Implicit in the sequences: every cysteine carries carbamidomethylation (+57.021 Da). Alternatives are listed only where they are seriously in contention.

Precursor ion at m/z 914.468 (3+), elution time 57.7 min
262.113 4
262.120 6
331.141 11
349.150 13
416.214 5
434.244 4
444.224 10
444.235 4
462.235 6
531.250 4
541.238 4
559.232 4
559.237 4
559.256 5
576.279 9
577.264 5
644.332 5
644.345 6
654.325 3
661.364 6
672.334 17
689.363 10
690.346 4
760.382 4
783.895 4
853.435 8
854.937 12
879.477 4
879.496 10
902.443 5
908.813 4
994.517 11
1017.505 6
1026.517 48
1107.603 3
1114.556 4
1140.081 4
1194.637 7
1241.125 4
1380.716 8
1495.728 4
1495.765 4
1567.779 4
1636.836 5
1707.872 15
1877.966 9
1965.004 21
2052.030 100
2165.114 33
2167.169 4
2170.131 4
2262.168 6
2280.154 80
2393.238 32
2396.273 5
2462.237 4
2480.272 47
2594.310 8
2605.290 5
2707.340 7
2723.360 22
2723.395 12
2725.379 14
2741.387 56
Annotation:
mz,ion
879.496,y8
994.517,y9
1107.603,y10
1194.637,y11
1380.716,y12
1636.836,y15
1707.872,y16
1877.966,y18
1965.004,y19
2052.030,y20
1026.517,y20 2+
2165.114,y21
1140.081,y22 2+
262.120,b2
349.150,b3
462.235,b4
576.279,b5
689.363,b6
2594.310,b25
1017.505,y20-H2O 2+
2262.168,y22-NH3
331.141,b3-H2O
444.224,b4-H2O
559.256,b5-NH3
672.334,b6-NH3
902.443,b9-H2O
2462.237,b24-NH3
661.364,a6
Suggested sequence: FNSINISSGIAAANWSIDTGALKFDK selected as M+1 [0.70] or FNSIN(deam)ISSGIAAANWSIDTGALKFDK [0.20]
The 1 Da shift has two readings: isotope or deamidation.
Species: Chryseobacterium nematophagum | Observed mass: 2740.382 Da (M+1 peak)

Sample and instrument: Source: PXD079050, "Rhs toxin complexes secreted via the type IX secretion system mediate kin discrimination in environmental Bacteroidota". Sample organism: Chryseobacterium nematophagum. Sample conditions: material: culture supernatant (secreted proteins); genotype: wild type; time: overnight culture; extract: TCA precipitation. The protease here was trypsin. MS instrument: timsTOF HT.